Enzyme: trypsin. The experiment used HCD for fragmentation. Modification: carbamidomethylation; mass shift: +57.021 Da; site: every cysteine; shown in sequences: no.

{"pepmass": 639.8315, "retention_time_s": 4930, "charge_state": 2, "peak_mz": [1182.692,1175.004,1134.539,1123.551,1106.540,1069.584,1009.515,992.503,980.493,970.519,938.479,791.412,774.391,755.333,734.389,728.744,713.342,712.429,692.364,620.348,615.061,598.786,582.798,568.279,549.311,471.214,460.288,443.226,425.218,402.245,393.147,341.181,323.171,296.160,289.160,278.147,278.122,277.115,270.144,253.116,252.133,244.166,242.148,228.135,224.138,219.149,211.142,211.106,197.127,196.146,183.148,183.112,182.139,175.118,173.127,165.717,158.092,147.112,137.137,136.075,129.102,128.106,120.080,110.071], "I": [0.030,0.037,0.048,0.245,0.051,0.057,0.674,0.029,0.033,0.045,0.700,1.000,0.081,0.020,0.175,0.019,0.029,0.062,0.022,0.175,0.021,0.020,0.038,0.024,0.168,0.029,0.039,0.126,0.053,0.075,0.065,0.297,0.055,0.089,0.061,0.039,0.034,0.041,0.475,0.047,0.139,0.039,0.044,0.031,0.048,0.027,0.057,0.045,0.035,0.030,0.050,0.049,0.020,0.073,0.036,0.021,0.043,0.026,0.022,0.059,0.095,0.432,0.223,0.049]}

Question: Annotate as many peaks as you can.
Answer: y7 791.412, y8 938.479, y9 1009.515, b2 270.144, a1 128.106, b3 341.181, y10 1123.551, Imm-F 120.080, y5 620.348, y6 734.389, y4 549.311, b2-H2O 252.133, y7-NH3 774.391, y3 402.245, y1 175.118, y2 289.160, b3-H2O 323.171, y10-NH3 1106.540, b2-NH3 253.116, a2 242.148, y1-NH3 158.092, int LN 228.135

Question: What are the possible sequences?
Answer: [+42.0106]-LNAFGNAFLNR
ID confidence: 0.99